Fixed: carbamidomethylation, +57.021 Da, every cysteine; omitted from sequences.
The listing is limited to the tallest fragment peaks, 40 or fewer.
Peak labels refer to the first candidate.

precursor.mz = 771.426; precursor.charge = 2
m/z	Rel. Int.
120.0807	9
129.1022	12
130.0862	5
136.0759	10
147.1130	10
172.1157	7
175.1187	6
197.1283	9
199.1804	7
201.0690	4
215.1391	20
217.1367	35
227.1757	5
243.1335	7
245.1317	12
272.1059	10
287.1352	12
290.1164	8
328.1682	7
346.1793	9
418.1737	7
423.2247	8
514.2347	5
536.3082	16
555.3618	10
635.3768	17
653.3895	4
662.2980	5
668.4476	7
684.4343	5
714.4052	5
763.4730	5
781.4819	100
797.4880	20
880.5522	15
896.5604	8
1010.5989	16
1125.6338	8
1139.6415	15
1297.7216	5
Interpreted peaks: y1-H2O = 129.1022; y1-NH3 = 130.0862; y1 = 147.1130; int. VP = 197.1283; int. LL-CO = 199.1804; int. IT = 215.1391; a2 = 217.1367; int. LL = 227.1757; b2 = 245.1317; int. TAN = 287.1352; b3-H2O = 328.1682; b3 = 346.1793; int. TANM = 418.1737; int. PPDL = 423.2247; b5-NH3 = 514.2347; int. PPDLL = 536.3082; int. PPDLLV = 635.3768; b6 = 662.2980; y6 = 684.4343; y7-H2O = 763.4730; y7 = 781.4819; y8 = 880.5522; y10 = 1125.6338; y12 = 1297.7216
Sequence: MITANMVPPDLLVK
Match confidence: almost certain
PTMs: none
Share of listed intensity explained: 70%
Bond coverage: 7 of 13
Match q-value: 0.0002
Observed mass: 1540.837 Da

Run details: Conditions of this sample: organism: Metallosphaera javensis and Candidatus Micrarchaeota ARM-1; material: whole cells; treatment: co-culture with symbiont ARM-1. Digestion protease: trypsin. Instrument = Orbitrap Exploris 480; fragmentation = HCD.